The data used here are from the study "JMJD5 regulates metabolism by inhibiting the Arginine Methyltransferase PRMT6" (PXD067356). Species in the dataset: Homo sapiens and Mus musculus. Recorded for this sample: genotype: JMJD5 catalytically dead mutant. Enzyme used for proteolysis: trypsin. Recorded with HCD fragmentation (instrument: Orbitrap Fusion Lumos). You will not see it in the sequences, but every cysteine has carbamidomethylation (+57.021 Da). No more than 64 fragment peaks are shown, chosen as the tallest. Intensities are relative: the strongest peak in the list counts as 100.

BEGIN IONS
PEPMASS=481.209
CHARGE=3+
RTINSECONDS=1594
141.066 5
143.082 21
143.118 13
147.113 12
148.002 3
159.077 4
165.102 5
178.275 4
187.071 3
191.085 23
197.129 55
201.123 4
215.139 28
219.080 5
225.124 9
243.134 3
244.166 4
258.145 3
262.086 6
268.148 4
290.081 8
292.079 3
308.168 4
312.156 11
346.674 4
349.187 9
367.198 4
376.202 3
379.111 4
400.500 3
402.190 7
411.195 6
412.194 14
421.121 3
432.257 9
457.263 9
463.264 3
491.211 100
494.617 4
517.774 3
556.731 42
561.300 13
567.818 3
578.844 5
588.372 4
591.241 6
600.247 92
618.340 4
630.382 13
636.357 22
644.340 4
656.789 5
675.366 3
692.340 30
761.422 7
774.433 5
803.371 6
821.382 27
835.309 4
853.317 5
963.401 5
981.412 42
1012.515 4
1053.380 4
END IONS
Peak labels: y1 (147.113); y3 (432.257); y4 (561.300); y5 (692.340); y5++ (346.674); y6 (821.382); y6++ (411.195); y7 (981.412); y7++ (491.211); y8++ (556.731); y9++ (600.247); y9+++ (400.500); y10++ (656.789); b2 (243.134); y2-H2O (258.145); y6-H2O (803.371); y6-H2O++ (402.190); y7-H2O (963.401); y9-H2O++ (591.241); b2-H2O (225.124); b3-H2O (312.156); a2 (215.139); int(SM-CO) (191.085); int(LS) (201.123); int(SM) (219.080); int(CE-CO) (262.086); int(CE) (290.081); int(MC) (292.079); int(SMC) (379.111); int(MCE) (421.121)
Match: ELSMCEMEREK - confident
Modified residues: only the fixed ones
Elemental formula: C56H96N16O22S3
Theoretical neutral mass: 1440.6047 Da
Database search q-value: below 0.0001
Residues the ladder does not order: R9-E10